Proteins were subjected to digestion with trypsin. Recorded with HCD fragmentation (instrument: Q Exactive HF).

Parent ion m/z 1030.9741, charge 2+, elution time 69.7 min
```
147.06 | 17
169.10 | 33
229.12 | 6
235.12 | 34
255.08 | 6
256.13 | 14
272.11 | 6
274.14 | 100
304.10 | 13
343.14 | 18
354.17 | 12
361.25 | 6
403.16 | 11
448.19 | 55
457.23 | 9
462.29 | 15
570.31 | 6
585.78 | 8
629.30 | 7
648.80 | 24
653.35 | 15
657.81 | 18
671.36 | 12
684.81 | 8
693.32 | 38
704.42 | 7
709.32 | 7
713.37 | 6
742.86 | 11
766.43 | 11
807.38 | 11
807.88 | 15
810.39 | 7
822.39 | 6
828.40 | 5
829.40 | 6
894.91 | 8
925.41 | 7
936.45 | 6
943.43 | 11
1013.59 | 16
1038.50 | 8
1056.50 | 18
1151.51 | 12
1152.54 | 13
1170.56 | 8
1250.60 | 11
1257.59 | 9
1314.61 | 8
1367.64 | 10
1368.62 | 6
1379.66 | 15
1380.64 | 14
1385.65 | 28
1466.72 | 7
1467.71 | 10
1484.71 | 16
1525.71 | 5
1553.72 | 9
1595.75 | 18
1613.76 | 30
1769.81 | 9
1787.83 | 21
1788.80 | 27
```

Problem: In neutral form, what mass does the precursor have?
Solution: 2059.934 Da, obtained as 2 × (m/z − 1.00728).

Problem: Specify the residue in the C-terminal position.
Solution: S = serine.

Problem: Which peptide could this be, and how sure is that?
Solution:
1. HPHDIIDDINSGAVEC(pam)PAS (0.99)

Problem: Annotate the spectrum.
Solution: 169.10: int PA, 229.12: int DI, 235.12: b(2), 256.13: y(3)-H2O, 272.11: int C(pam)P, 274.14: y(3), 304.10: int EC(pam), 343.14: int C(pam)PA, 354.17: b(3)-H2O, 403.16: int VEC(pam), 448.19: y(4), 457.23: int DIID, 585.78: b(10)++, 629.30: b(11)++, 648.80: b(12)-H2O++, 657.81: b(12)++, 684.81: b(13)-NH3++, 693.32: b(13)++, 713.37: b(6), 742.86: b(14)++, 807.38: b(15)++, 807.88: b(15)++ isotope, 810.39: b(7)-H2O, 828.40: b(7), 943.43: b(8), 1038.50: b(9)-H2O, 1056.50: b(9), 1152.54: b(10)-H2O, 1170.56: b(10), 1257.59: b(11), 1314.61: b(12), 1367.64: b(13)-H2O, 1368.62: b(13)-NH3, 1385.65: b(13), 1466.72: b(14)-H2O, 1467.71: b(14)-H2O isotope, 1484.71: b(14), 1595.75: b(15)-H2O, 1613.76: b(15), 1769.81: b(16)-H2O

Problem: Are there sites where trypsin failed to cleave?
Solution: Zero.

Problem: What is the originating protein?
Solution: Large ribosomal subunit protein uL11 (RPL12, P30050), residues 147 to 165.

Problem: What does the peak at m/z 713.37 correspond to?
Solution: The signal at m/z 713.37 is annotated b(6): the first 6 residues (HPHDII), charge 1+.